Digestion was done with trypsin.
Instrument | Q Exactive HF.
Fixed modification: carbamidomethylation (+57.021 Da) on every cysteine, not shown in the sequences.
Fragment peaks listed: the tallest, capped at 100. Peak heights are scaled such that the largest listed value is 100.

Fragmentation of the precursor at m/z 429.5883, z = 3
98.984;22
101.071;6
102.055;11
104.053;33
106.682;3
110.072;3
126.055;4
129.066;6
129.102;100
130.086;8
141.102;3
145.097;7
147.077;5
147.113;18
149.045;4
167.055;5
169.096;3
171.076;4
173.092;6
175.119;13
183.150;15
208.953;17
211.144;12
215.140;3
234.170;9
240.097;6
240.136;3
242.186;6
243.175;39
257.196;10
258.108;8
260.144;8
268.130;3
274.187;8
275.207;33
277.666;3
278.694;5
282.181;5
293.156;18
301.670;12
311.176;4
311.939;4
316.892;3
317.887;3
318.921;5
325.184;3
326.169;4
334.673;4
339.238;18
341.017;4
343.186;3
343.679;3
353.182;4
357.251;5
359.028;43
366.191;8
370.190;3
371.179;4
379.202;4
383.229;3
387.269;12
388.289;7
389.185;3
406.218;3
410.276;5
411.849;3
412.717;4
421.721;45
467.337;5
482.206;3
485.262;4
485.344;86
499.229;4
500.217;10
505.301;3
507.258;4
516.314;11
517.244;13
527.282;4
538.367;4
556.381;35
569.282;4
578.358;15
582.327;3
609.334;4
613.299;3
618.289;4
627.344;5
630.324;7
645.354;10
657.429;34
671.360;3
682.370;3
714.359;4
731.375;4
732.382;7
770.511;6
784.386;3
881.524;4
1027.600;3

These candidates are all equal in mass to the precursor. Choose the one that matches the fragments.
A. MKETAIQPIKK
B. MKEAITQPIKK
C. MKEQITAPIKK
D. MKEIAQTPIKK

Final answer: C, MKEQITAPIKK. Matched b and y ions per candidate: 9 for A, 9 for B, 16 for C and 9 for D.

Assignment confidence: 99%
Matched peaks: 101.071 -> immonium Q, 102.055 -> immonium E, 104.053 -> immonium M, 129.102 -> y1-H2O, 130.086 -> y1-NH3, 147.113 -> y1, 243.175 -> y4++, 257.196 -> y2-H2O, 260.144 -> b2, 275.207 -> y2, 278.694 -> y5++, 282.181 -> API internal, 339.238 -> PIK internal, 366.191 -> b6++, 383.229 -> ITAP internal, 388.289 -> y3, 389.185 -> b3, 410.276 -> APIK internal, 467.337 -> y4-H2O, 485.344 -> y4, 499.229 -> b4-H2O, 500.217 -> b4-NH3, 505.301 -> y9-H2O++, 517.244 -> b4, 556.381 -> y5, 578.358 -> y10++, 613.299 -> b5-NH3, 630.324 -> b5, 657.429 -> y6, 731.375 -> b6, 770.511 -> y7